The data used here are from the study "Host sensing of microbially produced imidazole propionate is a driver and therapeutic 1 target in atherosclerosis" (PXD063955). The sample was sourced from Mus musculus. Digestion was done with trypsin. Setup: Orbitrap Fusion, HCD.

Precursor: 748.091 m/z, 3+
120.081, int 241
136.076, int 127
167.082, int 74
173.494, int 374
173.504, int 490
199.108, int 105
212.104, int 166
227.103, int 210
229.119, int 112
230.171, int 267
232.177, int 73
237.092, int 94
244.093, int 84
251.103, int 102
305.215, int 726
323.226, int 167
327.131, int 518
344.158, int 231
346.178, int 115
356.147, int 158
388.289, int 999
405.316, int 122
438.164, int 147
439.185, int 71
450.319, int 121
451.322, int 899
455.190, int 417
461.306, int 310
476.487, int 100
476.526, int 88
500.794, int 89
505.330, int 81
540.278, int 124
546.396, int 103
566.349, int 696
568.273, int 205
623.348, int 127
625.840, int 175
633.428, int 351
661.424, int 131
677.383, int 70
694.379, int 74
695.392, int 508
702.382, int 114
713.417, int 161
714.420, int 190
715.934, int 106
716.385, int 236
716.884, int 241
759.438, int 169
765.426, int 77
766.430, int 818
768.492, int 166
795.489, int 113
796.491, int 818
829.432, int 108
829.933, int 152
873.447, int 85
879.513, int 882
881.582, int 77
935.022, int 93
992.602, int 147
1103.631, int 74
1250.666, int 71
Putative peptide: YSLK(tmtpro)PNDQILAEDK(tmtpro)
Estimated confidence: 99%
Mods: a TMTpro tag on K4 and a TMTpro tag on K14
Formula: C88[13C]14H166N20[15N]4O31
Monoisotopic mass: 2241.2502 Da
Intensity explained: 53%
Bond coverage: 8 of 13
Species: Mus musculus
Observed mass: 2241.251 Da
Ion assignments: 451.32 is y1, 566.35 is y2, 695.39 is y3, 766.43 is y4, 879.51 is y5, 992.60 is y6, 251.10 is b2, 796.49 is b4, 1250.67 is b8, 625.84 is b8²⁺, 677.38 is y3-H2O, 1103.63 is y7-NH3, 346.18 is b3-H2O, 768.49 is a4, 327.13 is internal PND, 455.19 is internal PNDQ, 568.27 is internal PNDQI, 633.43 is internal SLK(tmtpro), 759.44 is internal K(tmtpro)PND, 136.08 is immonium Y, 305.22 is whole tag